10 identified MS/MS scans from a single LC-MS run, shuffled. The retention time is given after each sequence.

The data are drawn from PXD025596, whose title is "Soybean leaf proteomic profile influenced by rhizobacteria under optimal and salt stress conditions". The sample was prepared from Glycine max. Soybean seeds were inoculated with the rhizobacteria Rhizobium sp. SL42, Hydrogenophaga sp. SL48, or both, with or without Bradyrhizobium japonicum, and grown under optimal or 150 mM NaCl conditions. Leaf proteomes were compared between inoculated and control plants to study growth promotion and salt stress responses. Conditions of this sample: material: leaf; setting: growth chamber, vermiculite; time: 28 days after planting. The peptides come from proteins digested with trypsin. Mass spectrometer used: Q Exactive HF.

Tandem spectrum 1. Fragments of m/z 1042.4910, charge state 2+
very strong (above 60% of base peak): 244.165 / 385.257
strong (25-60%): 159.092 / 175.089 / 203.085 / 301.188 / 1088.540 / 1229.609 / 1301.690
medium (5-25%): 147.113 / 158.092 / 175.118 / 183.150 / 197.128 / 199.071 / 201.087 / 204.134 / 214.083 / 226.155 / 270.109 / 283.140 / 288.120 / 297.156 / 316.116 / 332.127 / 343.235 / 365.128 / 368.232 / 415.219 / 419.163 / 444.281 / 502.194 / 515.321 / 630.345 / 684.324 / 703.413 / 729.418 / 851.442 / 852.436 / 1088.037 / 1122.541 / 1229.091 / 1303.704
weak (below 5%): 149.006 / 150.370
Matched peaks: 244.165 [y(2)], 203.085 [b(2)], 175.089 [a(2)], 1301.690 [y(13)], 630.345 [y(6)], 147.113 [y(1)], 332.127 [b(3)], 343.235 [y(3)], 365.128 [int C[+57.0215]GF], 515.321 [y(5)], 270.109 [int AES-H2O], 226.155 [y(2)-H2O], 444.281 [y(4)], 415.219 [int DSLV], 419.163 [b(4)], 729.418 [y(7)], 288.120 [int AES]
Proposed sequence: MAESC[+57.0215]GFGSLDSLVDATVPK
Chance of being right: 99%
RT (min): 116.9

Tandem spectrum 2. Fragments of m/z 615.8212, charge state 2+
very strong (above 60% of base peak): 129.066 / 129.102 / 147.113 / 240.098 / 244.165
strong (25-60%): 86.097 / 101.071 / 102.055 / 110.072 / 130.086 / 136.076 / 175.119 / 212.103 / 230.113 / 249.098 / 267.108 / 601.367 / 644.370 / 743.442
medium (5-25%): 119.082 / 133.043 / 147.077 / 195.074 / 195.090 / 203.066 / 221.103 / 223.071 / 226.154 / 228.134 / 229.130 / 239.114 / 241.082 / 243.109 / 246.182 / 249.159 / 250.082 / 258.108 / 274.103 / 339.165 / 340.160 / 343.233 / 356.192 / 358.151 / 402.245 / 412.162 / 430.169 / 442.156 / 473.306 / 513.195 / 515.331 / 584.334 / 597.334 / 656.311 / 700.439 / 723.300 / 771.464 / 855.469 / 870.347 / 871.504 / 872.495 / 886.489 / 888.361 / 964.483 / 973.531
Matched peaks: 240.098 [b(2)-H2O], 129.102 [y(1)-H2O], 147.113 [y(1)], 86.097 [Imm-L/I], 101.071 [Imm-Q], 102.055 [a(1)], 130.086 [y(1)-NH3], 230.113 [a(2)], 601.367 [y(5)], 442.156 [b(4)-H2O], 973.531 [y(9)], 700.439 [y(6)], 246.182 [y(2)], 513.195 [b(5)-H2O], 473.306 [y(4)], 584.334 [y(5)-NH3], 258.108 [b(2)], 274.103 [int SDA], 771.464 [y(7)], 356.192 [int QNI], 241.082 [b(2)-NH3], 886.489 [y(8)]
Proposed sequence: EQSDAVQNIVK
Chance of being right: 99%
Likely co-fragmented peptide: GATQQVEIQVR/2 at m/z 614.83, with 129.066 [b(2)], 175.119 [y(1)], 402.245 [y(3)], 515.331 [y(4)], 644.370 [y(5)], 743.442 [y(6)], 871.504 [y(7)]
RT (min): 61.7

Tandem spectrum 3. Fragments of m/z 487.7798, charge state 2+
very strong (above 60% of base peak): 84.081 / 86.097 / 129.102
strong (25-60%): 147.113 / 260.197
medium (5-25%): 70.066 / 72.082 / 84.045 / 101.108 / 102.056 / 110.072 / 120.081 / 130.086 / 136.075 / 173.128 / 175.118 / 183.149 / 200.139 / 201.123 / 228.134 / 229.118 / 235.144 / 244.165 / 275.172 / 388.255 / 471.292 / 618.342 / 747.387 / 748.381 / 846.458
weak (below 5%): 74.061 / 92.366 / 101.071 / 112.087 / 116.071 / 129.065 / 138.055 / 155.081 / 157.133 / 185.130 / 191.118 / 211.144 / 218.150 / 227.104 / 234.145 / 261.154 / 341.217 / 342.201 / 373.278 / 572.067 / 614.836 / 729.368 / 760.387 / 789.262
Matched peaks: 84.081 [Imm-K-NH3], 129.102 [y(1)-H2O], 86.097 [Imm-L/I], 147.113 [y(1)], 130.086 [y(1)-NH3], 72.082 [Imm-V], 201.123 [y(2)-NH3], 846.458 [y(8)], 747.387 [y(7)], 200.139 [y(2)-H2O], 101.108 [a(1)], 84.045 [Imm-E-H2O], 618.342 [y(6)], 275.172 [y(3)], 388.255 [y(4)], 102.056 [Imm-E], 218.150 [y(2)], 74.061 [Imm-T], 211.144 [b(2)-NH3]
Proposed sequence: KVETELGAK
Chance of being right: 99%
RT (min): 37.7

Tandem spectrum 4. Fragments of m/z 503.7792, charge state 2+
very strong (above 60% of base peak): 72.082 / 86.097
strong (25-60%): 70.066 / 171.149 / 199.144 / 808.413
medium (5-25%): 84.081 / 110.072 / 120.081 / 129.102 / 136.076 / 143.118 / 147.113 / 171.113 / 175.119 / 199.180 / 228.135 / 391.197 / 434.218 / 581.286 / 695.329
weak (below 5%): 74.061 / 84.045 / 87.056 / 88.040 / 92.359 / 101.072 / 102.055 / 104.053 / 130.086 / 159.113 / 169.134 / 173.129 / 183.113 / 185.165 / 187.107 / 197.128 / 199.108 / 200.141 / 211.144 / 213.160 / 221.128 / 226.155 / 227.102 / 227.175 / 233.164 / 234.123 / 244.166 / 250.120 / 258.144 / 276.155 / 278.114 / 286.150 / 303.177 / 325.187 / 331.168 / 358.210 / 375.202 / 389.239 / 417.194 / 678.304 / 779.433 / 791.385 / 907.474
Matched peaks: 86.097 [Imm-L/I], 72.082 [Imm-V], 171.149 [a(2)], 808.413 [y(6)], 199.144 [b(2)], 695.329 [y(5)], 120.081 [Imm-F], 175.119 [y(1)], 581.286 [y(4)], 228.135 [int LN], 434.218 [y(3)], 303.177 [y(2)], 84.045 [Imm-Q-NH3], 200.141 [int LN-CO], 375.202 [int LNF], 185.165 [int VL-CO], 286.150 [y(2)-NH3], 907.474 [y(7)], 87.056 [Imm-N], 791.385 [y(6)-NH3], 104.053 [Imm-M], 101.072 [Imm-Q], 678.304 [y(5)-NH3], 213.160 [int VL], 417.194 [y(3)-NH3]
Proposed sequence: VVLNFMQR
Chance of being right: 99%
RT (min): 90.4

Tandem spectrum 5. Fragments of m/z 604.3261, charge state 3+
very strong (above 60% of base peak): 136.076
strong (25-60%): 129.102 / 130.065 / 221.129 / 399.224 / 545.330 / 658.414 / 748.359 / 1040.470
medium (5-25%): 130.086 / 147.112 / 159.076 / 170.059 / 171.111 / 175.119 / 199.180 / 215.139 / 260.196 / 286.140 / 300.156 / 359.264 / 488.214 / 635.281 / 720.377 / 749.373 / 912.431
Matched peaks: 136.076 [Imm-Y], 748.359 [b(6)], 545.330 [y(5)], 658.414 [y(6)], 1040.470 [b(8)], 129.102 [y(1)-H2O], 399.224 [int LGEV], 147.112 [y(1)], 260.196 [y(2)], 635.281 [b(5)], 286.140 [int GEV], 488.214 [b(4)], 130.086 [y(1)-NH3], 359.264 [y(3)], 300.156 [int LGE], 171.111 [int LG]
Proposed sequence: SDREFLYEILGEVIK
Chance of being right: 99%
RT (min): 136.4

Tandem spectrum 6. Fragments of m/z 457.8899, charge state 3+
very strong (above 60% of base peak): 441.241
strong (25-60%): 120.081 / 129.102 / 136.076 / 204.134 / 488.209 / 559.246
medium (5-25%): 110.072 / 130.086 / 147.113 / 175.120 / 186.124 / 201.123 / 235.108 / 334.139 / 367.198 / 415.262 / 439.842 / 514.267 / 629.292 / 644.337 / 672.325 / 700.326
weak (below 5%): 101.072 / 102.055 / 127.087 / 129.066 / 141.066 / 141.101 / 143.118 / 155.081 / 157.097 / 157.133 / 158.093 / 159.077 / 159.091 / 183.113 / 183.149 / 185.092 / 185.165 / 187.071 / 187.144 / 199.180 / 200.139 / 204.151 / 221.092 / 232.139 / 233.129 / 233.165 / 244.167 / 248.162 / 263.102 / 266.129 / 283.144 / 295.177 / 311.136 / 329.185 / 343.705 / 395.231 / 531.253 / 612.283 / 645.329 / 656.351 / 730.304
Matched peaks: 488.209 [b(4)], 559.246 [b(5)], 120.081 [Imm-F], 129.102 [y(1)-H2O], 204.134 [y(2)], 136.076 [Imm-Y], 367.198 [y(3)], 700.326 [y(6)], 147.113 [y(1)], 672.325 [b(6)], 629.292 [y(5)], 514.267 [y(4)], 130.086 [y(1)-NH3], 644.337 [a(6)], 334.139 [int ADF], 186.124 [y(2)-H2O], 235.108 [int DF-CO], 159.077 [int DA-CO], 283.144 [int FY-CO], 531.253 [a(5)], 187.071 [int DA], 263.102 [int DF], 311.136 [int FY], 221.092 [int YG]
Proposed sequence: TRDDALADFYGK
Chance of being right: 99%
RT (min): 78.3

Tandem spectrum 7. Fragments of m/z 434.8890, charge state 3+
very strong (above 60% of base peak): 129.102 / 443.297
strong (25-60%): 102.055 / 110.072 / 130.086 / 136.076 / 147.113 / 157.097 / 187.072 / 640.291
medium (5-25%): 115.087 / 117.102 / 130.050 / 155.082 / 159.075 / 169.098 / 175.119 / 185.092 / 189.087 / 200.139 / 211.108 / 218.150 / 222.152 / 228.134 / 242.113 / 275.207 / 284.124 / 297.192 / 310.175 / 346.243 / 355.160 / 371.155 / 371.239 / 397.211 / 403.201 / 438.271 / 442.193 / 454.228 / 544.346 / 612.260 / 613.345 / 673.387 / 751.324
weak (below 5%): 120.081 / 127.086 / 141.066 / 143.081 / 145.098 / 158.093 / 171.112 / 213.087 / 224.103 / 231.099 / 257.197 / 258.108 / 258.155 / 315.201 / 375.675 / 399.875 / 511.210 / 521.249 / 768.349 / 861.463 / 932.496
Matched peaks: 129.102 [y(1)-H2O], 443.297 [y(4)], 147.113 [y(1)], 102.055 [Imm-E], 157.097 [a(2)], 130.086 [y(1)-NH3], 185.092 [b(2)], 275.207 [y(2)], 297.192 [int PAK], 544.346 [y(5)], 355.160 [int PGEA], 442.193 [b(5)], 284.124 [int PGE], 222.152 [y(4) 2+], 346.243 [y(3)], 371.155 [b(4)], 673.387 [y(6)], 612.260 [b(7)-H2O], 242.113 [b(3)], 861.463 [y(8)], 258.108 [int GEA], 257.197 [y(2)-H2O], 511.210 [b(6)-H2O], 224.103 [b(3)-H2O], 932.496 [y(9)]
Proposed sequence: SPGEASTETPAKK
Chance of being right: 99%
RT (min): 31.8

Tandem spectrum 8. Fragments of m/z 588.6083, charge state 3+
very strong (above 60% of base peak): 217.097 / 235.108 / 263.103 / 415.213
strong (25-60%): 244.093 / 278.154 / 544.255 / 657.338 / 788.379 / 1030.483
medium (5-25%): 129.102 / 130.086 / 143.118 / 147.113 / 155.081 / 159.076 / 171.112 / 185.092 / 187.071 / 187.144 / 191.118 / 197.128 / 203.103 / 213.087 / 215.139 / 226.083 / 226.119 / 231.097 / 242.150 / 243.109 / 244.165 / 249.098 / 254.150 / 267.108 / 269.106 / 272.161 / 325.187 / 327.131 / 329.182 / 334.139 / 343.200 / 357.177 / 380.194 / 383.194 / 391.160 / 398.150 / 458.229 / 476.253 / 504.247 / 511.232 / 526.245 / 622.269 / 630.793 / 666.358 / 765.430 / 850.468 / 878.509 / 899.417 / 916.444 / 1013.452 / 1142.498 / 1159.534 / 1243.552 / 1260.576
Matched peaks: 263.103 [b(2)], 235.108 [a(2)], 415.213 [y(3)], 544.255 [y(4)], 244.093 [int EN], 657.338 [y(5)], 788.379 [y(6)], 1030.483 [y(8)], 278.154 [y(2)], 147.113 [y(1)], 231.097 [int TE], 1260.576 [y(10)], 1159.534 [y(9)], 187.071 [int DA], 267.108 [int EH], 143.118 [int GL-CO], 269.106 [int HM], 511.232 [int MIEH], 272.161 [int GLT], 242.150 [int AGL], 203.103 [int TE-CO], 187.144 [int LT-CO], 380.194 [int IEH], 899.417 [y(7)-NH3], 526.245 [y(4)-H2O], 1142.498 [y(9)-NH3], 243.109 [int NQ], 129.102 [y(1)-H2O], 213.087 [int TE-H2O], 226.083 [int EN-H2O], 215.139 [int LT], 916.444 [y(7)], 171.112 [int GL], 130.086 [y(1)-NH3], 357.177 [int DAGL], 476.253 [a(5)], 1013.452 [y(8)-NH3], 398.150 [int EHM], 159.076 [int DA-CO], 504.247 [b(5)], 343.200 [int AGLT], 249.098 [int EH-H2O], 334.139 [b(3)], 630.793 [y(10) 2+], 197.128 [int LT-H2O], 622.269 [y(10)-NH3 2+], 1243.552 [y(10)-NH3], 391.160 [b(4)], 254.150 [int GLT-H2O]
Proposed sequence: FDAGLTENQMIEHMK
Chance of being right: 99%
RT (min): 93.4

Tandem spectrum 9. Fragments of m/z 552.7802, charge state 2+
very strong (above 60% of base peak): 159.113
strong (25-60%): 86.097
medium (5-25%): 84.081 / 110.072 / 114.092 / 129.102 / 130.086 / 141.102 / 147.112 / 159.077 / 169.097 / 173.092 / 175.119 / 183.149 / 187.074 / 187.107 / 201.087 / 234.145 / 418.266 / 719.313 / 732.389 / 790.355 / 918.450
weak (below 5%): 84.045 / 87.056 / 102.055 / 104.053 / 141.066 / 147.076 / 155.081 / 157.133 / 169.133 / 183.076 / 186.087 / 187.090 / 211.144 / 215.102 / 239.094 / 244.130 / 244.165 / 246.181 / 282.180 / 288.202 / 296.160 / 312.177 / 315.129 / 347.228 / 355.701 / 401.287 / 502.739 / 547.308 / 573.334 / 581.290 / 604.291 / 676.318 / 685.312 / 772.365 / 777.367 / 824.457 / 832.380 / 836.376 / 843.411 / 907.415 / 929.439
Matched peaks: 159.113 [a(2)], 86.097 [Imm-L/I], 187.107 [b(2)], 918.450 [y(9)], 169.097 [b(2)-H2O], 147.112 [y(1)], 129.102 [y(1)-H2O], 732.389 [y(7)], 234.145 [y(2)], 201.087 [int EA], 84.081 [Imm-K-NH3], 173.092 [int EA-CO], 418.266 [y(4)], 130.086 [y(1)-NH3], 102.055 [Imm-E], 347.228 [y(3)], 186.087 [int GQ], 244.130 [b(3)], 547.308 [y(5)], 84.045 [Imm-E-H2O], 183.076 [int EA-H2O], 315.129 [int EGQ], 843.411 [y(8)-H2O]
Proposed sequence: SVGEGQEALSK
Chance of being right: 99%
RT (min): 43.1

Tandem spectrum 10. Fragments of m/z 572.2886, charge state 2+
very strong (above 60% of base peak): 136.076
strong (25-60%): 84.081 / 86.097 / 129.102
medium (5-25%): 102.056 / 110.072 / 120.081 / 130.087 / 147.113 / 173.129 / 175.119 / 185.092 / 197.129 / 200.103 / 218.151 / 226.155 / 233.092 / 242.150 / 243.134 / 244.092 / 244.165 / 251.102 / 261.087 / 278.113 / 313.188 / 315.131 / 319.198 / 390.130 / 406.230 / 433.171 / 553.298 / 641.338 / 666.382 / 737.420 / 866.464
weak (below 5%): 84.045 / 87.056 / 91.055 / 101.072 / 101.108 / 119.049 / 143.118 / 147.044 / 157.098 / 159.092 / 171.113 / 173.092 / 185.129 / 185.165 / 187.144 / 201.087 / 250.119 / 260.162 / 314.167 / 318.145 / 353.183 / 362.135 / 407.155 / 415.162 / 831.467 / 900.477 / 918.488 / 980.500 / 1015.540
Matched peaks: 136.076 [Imm-Y], 86.097 [Imm-L/I], 84.081 [Imm-K-NH3], 129.102 [y(1)-H2O], 553.298 [y(5)], 278.113 [b(2)], 147.113 [y(1)], 120.081 [Imm-F], 406.230 [y(4)], 261.087 [b(2)-NH3], 666.382 [y(6)], 737.420 [y(7)], 319.198 [y(3)], 390.130 [b(3)-NH3], 866.464 [y(8)], 218.151 [y(2)], 244.092 [int NE], 315.131 [int NEA], 130.087 [y(1)-NH3], 102.056 [Imm-E], 84.045 [Imm-E-H2O], 201.087 [int EA], 250.119 [a(2)], 101.108 [Imm-K], 185.129 [int AI], 980.500 [y(9)], 173.092 [int TA], 407.155 [b(3)], 87.056 [Imm-N]
Proposed sequence: YNEAIFSTAK
Chance of being right: 99%
Likely co-fragmented peptide: KPSPTFELPK/2 at m/z 572.32, with 226.155 [b(2)], 244.165 [y(2)], 313.188 [b(3)], 831.467 [y(7)], 900.477 [b(8)], 918.488 [y(8)], 1015.540 [y(9)]
RT (min): 71.0